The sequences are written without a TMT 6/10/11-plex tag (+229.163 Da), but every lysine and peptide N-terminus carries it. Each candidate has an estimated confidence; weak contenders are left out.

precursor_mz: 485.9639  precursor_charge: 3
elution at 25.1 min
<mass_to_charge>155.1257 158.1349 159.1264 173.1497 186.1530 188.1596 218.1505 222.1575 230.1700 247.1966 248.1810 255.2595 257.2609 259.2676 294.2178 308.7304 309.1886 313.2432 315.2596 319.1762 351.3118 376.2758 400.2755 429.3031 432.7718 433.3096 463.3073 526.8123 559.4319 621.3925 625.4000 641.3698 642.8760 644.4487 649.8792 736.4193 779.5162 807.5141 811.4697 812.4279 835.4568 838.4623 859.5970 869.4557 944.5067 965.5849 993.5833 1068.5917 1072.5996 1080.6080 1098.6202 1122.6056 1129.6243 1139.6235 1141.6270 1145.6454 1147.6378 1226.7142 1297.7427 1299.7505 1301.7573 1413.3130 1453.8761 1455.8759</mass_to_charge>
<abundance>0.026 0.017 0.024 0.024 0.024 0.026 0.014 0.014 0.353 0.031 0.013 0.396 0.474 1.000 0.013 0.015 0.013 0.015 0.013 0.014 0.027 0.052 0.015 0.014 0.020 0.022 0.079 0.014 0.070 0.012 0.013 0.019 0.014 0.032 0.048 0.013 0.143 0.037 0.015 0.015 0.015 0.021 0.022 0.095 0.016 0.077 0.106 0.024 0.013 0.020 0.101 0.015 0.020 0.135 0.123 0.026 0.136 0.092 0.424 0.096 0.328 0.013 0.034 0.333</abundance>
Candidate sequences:
  KGYGESK 90%
Modifications: only the fixed ones
Formula: C57[13C]12H113N12[15N]3O18
Monoisotopic mass: 1454.8702 Da
Bonds covered: 6 of 6
Measured neutral mass: 1454.870 Da
Fragment assignments: tag ion at 230.1700 | precursor at 1455.8759 | a3 at 779.5162 | b5 at 993.5833 | y6 at 869.4557 | y2 at 463.3073 | a5 at 965.5849 | a1 at 559.4319 | y1 at 376.2758 | b3 at 807.5141 | b2 at 644.4487 | b6 at 1080.6080 | b4++ at 432.7718 | y5 at 812.4279 | b1++ at 294.2178

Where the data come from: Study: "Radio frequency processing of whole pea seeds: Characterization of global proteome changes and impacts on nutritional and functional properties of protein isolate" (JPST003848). Sample origin: Lathyrus oleraceus subsp. oleraceus. Recorded for this sample: material: seed protein isolate. The protein sample was treated with trypsin for digestion. Instrument = Q Exactive.